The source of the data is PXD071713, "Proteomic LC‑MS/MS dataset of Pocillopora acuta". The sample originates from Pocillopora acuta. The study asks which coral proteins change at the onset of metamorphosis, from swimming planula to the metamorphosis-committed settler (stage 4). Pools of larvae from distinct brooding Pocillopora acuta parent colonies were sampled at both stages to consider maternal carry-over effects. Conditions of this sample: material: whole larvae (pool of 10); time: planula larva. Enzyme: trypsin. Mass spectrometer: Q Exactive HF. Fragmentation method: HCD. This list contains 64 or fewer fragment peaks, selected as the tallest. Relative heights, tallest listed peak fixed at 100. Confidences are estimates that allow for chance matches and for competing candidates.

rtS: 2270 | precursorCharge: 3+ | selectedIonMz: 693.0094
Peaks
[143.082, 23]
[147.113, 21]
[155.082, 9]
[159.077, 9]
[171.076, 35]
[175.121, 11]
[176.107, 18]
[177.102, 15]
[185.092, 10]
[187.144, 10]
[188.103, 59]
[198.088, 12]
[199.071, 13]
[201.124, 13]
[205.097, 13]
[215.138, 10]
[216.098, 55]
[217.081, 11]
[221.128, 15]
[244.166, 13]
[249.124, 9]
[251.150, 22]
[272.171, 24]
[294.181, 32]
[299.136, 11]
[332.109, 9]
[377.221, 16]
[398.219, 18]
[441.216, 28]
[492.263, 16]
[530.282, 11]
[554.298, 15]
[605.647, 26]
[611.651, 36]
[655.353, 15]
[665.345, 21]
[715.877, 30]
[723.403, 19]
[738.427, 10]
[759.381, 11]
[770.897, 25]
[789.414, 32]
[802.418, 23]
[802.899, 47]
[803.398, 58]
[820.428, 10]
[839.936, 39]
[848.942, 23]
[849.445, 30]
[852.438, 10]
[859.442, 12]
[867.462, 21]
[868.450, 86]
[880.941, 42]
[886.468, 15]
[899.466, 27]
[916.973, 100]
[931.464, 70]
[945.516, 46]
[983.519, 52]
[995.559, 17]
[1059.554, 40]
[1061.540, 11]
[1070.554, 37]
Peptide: NTTGVSEDTLKEFTIM(ox)FK (almost certain)
Modifications: oxidation on M16; Molecular formula: C91H145N21O32S; Calculated mass: 2076.0085 Da; Backbone bonds with an ion: 13 of 17; Precursor neutral mass: 2076.006 Da; Residues whose order the peaks leave open: N1-T2, E7-L10
Fragment matches: 147.113 y(1), 294.181 y(2), 441.216 y(3), 554.298 y(4), 655.353 y(5), 802.418 y(6), 931.464 y(7), 1059.554 y(8), 530.282 y(8)²⁺, 759.381 y(12)²⁺, 802.899 y(13)²⁺, 852.438 y(14)²⁺, 880.941 y(15)²⁺, 216.098 b(2), 377.221 y(3)-CH4SO, 867.462 y(7)-CH4SO, 995.559 y(8)-CH4SO, 770.897 y(13)-CH4SO²⁺, 820.428 y(14)-CH4SO²⁺, 848.942 y(15)-CH4SO²⁺, 198.088 b(2)-H2O, 199.071 b(2)-NH3, 299.136 b(3)-H2O, 188.103 a(2), 332.109 SED internal, 803.398 y(13)²⁺ 13C, 849.445 y(15)-CH4SO²⁺ 13C